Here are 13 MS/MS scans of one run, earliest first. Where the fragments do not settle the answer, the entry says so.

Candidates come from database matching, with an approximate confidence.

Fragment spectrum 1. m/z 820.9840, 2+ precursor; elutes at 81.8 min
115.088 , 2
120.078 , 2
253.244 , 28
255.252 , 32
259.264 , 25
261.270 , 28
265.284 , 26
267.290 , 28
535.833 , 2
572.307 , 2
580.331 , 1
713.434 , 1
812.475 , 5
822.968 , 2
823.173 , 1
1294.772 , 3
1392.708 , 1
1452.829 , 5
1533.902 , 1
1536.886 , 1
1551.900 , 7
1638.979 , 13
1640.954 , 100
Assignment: (tmtpro)-GAFGK(tmtpro)PQGTVA
How sure: 90%
Other candidates: -
Modified residues: a TMTpro tag on the N-terminus and a TMTpro tag on K5
Cleavage: one end was not made by the enzyme
Residues the ladder does not order: G1-F3, G4-K5, P6-Q7, G8-T9
Peak identities: Imm-F at 120.078; y6 at 572.307; b3 at 580.331; precursor-NH3^2 at 812.475; b7 at 1294.772; b9 at 1452.829; b10-H2O at 1533.902; b10 at 1551.900; precursor at 1640.954

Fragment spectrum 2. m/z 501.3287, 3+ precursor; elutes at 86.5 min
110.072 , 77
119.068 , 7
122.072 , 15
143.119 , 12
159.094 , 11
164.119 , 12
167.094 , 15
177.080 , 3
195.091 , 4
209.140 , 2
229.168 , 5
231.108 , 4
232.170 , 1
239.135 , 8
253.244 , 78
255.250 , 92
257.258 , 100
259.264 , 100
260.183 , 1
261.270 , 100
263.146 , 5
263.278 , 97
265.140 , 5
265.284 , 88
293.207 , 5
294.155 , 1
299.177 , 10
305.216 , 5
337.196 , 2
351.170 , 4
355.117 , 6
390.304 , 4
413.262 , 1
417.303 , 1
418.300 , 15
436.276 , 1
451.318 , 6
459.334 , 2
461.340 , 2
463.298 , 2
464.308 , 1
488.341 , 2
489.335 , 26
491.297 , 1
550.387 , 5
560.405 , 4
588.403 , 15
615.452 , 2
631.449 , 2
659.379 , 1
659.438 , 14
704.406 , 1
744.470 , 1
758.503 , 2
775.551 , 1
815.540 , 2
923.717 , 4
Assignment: (tmtpro)-LAVAVGHVK(tmtpro)
How sure: 95%
Other candidates: -
Modified residues: a TMTpro tag on the N-terminus and a TMTpro tag on K9
Organism: Cricetulus griseus
Cleavage: one end was not made by the enzyme
Residues the ladder does not order: none
Peak identities: Imm-H at 110.072; whole tag at 305.216; a1 at 390.304; b1 at 418.300; y1 at 451.318; a2 at 461.340; b2 at 489.335; y2 at 550.387; a3 at 560.405; b3 at 588.403; a4 at 631.449; b4 at 659.438; y4 at 744.470; b5 at 758.503; b6 at 815.540

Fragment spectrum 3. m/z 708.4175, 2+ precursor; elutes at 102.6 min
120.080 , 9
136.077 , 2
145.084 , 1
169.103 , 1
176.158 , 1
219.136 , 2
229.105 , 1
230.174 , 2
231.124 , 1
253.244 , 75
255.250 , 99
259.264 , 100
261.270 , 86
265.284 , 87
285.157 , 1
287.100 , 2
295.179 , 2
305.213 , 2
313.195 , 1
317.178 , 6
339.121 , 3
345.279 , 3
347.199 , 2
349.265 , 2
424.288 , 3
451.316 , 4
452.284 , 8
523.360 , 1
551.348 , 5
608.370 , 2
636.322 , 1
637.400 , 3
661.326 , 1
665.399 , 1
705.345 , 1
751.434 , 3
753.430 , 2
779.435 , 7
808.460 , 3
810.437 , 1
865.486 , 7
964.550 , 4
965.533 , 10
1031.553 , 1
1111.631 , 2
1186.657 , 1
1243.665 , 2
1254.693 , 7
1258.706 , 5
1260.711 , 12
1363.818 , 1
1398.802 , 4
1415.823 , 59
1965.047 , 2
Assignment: (tmtpro)-FVGGNWK(tmtpro)
How sure: 80%
Other candidates: -
Peak identities: Imm-F at 120.080; whole tag at 305.213; a1 at 424.288; y1 at 451.316; b1 at 452.284; a2 at 523.360; b2 at 551.348; b3 at 608.370; y2 at 637.400; b4 at 665.399; y3 at 751.434; b5 at 779.435; y4 at 808.460; y5 at 865.486; y6 at 964.550; b6 at 965.533; precursor at 1415.823

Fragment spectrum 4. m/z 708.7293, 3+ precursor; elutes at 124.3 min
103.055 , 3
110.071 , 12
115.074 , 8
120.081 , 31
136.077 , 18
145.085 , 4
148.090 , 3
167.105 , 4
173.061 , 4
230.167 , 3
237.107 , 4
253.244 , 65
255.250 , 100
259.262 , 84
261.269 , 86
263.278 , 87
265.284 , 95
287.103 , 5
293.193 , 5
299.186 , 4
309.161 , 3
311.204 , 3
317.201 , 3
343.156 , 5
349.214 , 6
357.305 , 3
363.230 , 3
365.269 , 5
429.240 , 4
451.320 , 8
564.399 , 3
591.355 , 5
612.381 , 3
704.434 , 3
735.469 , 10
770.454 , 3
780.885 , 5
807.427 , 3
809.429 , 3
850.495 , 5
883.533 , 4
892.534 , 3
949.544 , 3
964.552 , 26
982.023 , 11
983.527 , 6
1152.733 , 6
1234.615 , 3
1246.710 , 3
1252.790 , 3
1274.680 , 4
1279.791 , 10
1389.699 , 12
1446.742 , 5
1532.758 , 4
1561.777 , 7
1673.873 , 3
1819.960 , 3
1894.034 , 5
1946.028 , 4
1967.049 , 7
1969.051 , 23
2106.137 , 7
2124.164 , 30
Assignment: (tmtpro)-RFLQDYFDGNLK(tmtpro)
How sure: 75%
Other candidates: -
Peak identities: Imm-F at 120.081; Imm-Y at 136.077; y1 at 451.320; y2 at 564.399; b2-NH3 at 591.355; b3-NH3 at 704.434; y4 at 735.469; b10^2 at 780.885; y5 at 850.495; b5 at 964.552; b7 at 1274.680; b8 at 1389.699; b9 at 1446.742; b11 at 1673.873; precursor at 2124.164

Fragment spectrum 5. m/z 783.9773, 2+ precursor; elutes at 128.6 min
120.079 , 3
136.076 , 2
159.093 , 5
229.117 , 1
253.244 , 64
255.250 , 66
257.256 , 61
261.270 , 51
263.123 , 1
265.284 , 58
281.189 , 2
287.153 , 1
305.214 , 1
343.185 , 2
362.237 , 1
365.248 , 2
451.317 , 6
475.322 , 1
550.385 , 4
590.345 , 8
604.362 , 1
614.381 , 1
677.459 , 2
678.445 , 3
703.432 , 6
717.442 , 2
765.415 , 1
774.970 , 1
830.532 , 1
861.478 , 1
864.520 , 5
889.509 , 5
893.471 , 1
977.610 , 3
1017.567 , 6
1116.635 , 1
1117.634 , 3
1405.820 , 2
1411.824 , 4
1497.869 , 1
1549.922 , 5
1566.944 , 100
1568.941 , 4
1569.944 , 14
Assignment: (tmtpro)-GLDLWQVK(tmtpro)
How sure: 90%
Other candidates: -
Modified residues: a TMTpro tag on the N-terminus and a TMTpro tag on K8
Cleavage: one end was not made by the enzyme
Residues the ladder does not order: none
Peak identities: Imm-W at 159.093; whole tag at 305.214; b1 at 362.237; y1 at 451.317; b2 at 475.322; y2 at 550.385; b3 at 590.345; y3 at 678.445; b4 at 703.432; precursor-H2O^2 at 774.970; y4 at 864.520; b5 at 889.509; y5 at 977.610; b6 at 1017.567; b7 at 1116.635; precursor at 1566.944

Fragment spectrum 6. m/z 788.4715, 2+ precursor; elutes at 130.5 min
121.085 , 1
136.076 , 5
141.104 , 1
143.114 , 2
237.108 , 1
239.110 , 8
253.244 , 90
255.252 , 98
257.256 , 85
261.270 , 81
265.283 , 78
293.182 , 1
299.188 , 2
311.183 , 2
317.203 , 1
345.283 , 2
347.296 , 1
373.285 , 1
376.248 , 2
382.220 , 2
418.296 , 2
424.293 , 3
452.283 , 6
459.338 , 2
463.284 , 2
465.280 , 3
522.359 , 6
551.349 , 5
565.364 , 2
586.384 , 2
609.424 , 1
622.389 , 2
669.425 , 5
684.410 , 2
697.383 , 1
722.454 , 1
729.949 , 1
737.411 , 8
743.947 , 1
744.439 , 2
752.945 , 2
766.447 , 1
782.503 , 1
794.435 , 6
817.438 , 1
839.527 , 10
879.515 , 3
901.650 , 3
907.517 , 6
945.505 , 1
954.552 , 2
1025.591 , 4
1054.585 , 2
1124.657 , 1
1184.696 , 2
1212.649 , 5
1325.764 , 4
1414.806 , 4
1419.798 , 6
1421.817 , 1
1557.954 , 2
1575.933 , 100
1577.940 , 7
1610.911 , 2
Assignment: (tmtpro)-FVADGIFK(tmtpro)A
How sure: 90%
Other candidates: -
Modified residues: a TMTpro tag on the N-terminus and a TMTpro tag on K8
Cleavage: one end was not made by the enzyme
Residues the ladder does not order: none
Peak identities: b1 at 452.283; y2 at 522.359; b2 at 551.349; b3 at 622.389; y3 at 669.425; b4 at 737.411; b8^2 at 743.947; y4 at 782.503; b5 at 794.435; y5 at 839.527; b6 at 907.517; y6 at 954.552; y7 at 1025.591; b7 at 1054.585; y8 at 1124.657; precursor at 1575.933

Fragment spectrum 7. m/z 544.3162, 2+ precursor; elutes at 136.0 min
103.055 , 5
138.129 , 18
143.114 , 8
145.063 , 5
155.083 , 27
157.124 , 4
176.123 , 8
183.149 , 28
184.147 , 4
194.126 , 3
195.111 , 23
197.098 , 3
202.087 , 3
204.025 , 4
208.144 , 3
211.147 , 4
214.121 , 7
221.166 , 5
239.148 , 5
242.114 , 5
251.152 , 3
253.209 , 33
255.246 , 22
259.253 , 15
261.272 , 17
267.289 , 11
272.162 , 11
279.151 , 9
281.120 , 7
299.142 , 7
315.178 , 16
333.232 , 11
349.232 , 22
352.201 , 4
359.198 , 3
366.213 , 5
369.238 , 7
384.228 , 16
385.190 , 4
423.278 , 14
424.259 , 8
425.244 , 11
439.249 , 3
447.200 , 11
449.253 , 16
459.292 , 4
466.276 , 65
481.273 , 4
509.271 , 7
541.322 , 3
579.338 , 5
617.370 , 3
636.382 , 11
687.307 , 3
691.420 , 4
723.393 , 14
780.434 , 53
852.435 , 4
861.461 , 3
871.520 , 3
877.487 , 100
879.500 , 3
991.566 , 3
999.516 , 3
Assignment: (tmtpro)-M(ox)GPRPLP
How sure: 30%
Other candidates: -
Peak identities: a1 at 424.259; a2 at 481.273; b2 at 509.271; y6 at 636.382

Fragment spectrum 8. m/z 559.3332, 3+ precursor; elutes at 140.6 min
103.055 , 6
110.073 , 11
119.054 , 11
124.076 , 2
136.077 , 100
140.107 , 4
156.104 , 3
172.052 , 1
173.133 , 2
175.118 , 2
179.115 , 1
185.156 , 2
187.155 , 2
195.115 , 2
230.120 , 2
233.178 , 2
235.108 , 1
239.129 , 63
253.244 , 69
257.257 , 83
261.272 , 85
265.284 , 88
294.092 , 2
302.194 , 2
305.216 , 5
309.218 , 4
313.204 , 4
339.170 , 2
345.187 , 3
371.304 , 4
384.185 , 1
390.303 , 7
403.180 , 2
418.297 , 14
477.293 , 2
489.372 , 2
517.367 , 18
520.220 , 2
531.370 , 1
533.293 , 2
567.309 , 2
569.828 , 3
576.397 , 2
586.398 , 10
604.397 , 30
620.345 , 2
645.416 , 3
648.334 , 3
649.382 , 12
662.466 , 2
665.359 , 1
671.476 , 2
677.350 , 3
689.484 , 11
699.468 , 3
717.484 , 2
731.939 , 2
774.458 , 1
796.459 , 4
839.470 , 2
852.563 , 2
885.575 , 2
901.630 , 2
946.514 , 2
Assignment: (tmtpro)-LVSLYFDT(-h2o)K(tmtpro)
How sure: 50%
Other candidates: (tmtpro)-LVSLYFD(-h2o)TK(tmtpro) (25%)
The fragments leave the site open.
Peak identities for the leading candidate: Imm-Y at 136.077; whole tag at 305.216; a1 at 390.303; b1 at 418.297; a2 at 489.372; b2 at 517.367; a3 at 576.397; b3 at 604.397; y3 at 649.382; a4 at 689.484; b4-H2O at 699.468; b4 at 717.484; y4 at 796.459

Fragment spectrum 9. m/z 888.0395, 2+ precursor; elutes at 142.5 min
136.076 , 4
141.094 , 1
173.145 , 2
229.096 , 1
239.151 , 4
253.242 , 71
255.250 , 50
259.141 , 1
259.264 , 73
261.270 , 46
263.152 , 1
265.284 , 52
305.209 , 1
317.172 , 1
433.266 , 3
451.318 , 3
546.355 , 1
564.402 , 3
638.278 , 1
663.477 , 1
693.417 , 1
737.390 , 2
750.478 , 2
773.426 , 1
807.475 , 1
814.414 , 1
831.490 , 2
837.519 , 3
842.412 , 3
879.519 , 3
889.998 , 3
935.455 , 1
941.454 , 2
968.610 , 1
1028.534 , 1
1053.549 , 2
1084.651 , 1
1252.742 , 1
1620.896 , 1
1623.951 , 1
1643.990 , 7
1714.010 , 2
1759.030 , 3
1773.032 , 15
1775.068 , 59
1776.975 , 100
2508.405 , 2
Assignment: (tmtpro)-QIFNGTFVK(tmtpro)L
How sure: 90%
Other candidates: -
Modified residues: a TMTpro tag on the N-terminus and a TMTpro tag on K9
Cleavage: one end was not made by the enzyme
Residues the ladder does not order: G5-F7
Peak identities: b1 at 433.266; b2 at 546.355; y2 at 564.402; y3 at 663.477; b3 at 693.417; b4 at 807.475; precursor-NH3^2 at 879.519; y6 at 968.610; b9 at 1643.990; precursor at 1775.068

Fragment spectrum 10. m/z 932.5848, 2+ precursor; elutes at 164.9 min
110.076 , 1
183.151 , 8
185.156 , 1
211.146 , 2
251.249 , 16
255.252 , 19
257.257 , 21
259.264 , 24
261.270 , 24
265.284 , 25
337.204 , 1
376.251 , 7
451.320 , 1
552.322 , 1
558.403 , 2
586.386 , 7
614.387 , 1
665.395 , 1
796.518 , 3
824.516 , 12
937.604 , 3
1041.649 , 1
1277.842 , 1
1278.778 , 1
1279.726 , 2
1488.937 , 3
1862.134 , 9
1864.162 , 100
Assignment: (tmtpro)-APLPIMLPIYK(tmtpro)
How sure: 90%
Other candidates: -
Modified residues: a TMTpro tag on the N-terminus and a TMTpro tag on K11
Organism: Cricetulus griseus
Cleavage: one end was not made by the enzyme
Residues the ladder does not order: P2-L3, P4-I5, P8-I9
Peak identities: b1 at 376.251; y1 at 451.320; a3 at 558.403; b3 at 586.386; y2 at 614.387; b5 at 796.518; y4 at 824.516; y5 at 937.604; y8 at 1278.778; y10 at 1488.937; precursor at 1864.162

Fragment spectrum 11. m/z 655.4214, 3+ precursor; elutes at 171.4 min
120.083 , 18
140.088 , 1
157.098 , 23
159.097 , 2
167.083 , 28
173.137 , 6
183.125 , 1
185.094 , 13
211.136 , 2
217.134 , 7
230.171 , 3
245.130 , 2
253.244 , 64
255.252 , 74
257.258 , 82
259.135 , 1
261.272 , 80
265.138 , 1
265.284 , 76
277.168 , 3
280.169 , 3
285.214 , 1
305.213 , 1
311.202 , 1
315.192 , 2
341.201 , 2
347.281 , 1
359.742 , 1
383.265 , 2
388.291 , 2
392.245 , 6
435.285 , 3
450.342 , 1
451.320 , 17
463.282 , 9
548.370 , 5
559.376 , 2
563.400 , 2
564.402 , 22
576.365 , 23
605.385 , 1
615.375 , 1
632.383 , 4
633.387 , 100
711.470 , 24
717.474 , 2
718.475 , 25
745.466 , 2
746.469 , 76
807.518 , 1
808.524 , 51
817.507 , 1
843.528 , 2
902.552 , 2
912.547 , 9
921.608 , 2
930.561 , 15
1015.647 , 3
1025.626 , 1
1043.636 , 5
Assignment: (tmtpro)-SALGIPSLLPFLK(tmtpro)
How sure: 99%
Other candidates: -
Modified residues: a TMTpro tag on the N-terminus and a TMTpro tag on K13
Organism: Cricetulus griseus
Cleavage: one end was not made by the enzyme
Residues the ladder does not order: none
Peak identities: Imm-F at 120.083; int PF-CO at 217.134; int PF at 245.130; whole tag at 305.213; b1 at 392.245; a2 at 435.285; y1 at 451.320; b2 at 463.282; a3 at 548.370; y2 at 564.402; b3 at 576.365; b4-H2O at 615.375; b4 at 633.387; y3 at 711.470; a5 at 718.475; b5 at 746.469; y4 at 808.524; b6 at 843.528; b7-H2O at 912.547; y5 at 921.608; b7 at 930.561; a8 at 1015.647; b8-H2O at 1025.626; b8 at 1043.636

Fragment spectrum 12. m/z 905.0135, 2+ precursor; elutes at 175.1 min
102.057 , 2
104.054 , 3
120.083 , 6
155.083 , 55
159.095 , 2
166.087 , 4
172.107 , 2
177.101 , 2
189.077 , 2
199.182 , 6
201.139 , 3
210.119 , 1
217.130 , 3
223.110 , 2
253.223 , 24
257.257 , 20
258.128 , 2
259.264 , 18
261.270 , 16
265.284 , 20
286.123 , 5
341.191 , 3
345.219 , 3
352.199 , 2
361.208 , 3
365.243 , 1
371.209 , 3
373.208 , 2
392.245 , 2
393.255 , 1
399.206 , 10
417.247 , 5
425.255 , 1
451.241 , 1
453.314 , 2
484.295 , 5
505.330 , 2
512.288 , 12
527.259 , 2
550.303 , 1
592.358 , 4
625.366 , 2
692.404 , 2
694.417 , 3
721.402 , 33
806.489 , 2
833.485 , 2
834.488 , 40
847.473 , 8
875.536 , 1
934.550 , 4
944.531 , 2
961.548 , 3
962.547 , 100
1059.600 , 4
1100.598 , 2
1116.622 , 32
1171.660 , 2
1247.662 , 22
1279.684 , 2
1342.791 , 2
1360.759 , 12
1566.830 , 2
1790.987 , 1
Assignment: (tmtpro)-SLSEIQPGMLLIGF
How sure: 99%
Other candidates: -
Modified residues: a TMTpro tag on the N-terminus
Cleavage: one end was not made by the enzyme
Residues the ladder does not order: none
Peak identities: Imm-M at 104.054; Imm-F at 120.083; int PG at 155.083; y1 at 166.087; y2 at 223.110; int PGM at 286.123; b1 at 392.245; int PGML at 399.206; b2 at 505.330; int PGMLL at 512.288; b3 at 592.358; b4 at 721.402; a5 at 806.489; b5 at 834.488; y8 at 847.473; a6 at 934.550; b6-H2O at 944.531; b6 at 962.547; b7 at 1059.600; b8 at 1116.622; b9 at 1247.662

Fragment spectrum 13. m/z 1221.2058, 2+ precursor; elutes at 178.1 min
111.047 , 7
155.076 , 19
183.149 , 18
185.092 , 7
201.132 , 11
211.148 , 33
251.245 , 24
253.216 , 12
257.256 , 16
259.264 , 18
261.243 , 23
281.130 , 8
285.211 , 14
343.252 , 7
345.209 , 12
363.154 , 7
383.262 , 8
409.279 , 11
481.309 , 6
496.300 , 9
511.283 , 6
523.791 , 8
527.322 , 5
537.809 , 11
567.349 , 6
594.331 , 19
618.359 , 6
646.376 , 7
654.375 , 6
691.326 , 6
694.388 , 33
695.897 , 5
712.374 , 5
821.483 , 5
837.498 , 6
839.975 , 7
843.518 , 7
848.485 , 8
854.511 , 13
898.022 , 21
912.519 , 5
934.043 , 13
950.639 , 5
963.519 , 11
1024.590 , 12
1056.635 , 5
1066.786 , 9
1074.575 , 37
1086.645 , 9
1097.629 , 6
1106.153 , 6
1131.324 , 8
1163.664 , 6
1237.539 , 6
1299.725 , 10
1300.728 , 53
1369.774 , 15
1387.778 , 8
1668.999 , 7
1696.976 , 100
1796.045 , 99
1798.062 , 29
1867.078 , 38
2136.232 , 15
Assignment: (tmtpro)-DQAVENILLSPLVVASSLGLV
How sure: 75%
Other candidates: -
Peak identities: y4-H2O at 383.262; int PLVV at 409.279; int PLVVAS at 567.349; y7 at 646.376; b7 at 1074.575; b9 at 1300.728; b10-H2O at 1369.774; b10 at 1387.778; b13 at 1696.976; b14 at 1796.045; b15 at 1867.078; b18-H2O at 2136.232

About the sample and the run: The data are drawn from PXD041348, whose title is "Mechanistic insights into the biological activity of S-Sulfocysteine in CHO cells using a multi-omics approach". Organism: Cricetulus griseus. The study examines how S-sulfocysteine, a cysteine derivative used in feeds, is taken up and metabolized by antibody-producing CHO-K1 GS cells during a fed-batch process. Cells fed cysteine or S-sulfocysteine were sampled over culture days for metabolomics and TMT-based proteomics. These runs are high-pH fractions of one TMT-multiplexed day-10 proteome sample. Sample conditions: run type: fraction series; strain: CHO-K1 GS; material: cells; extract: tryptic peptides, high pH reversed-phase fraction; fraction: fraction 4. Protein digestion was performed with trypsin. The data come from timsTOF Pro.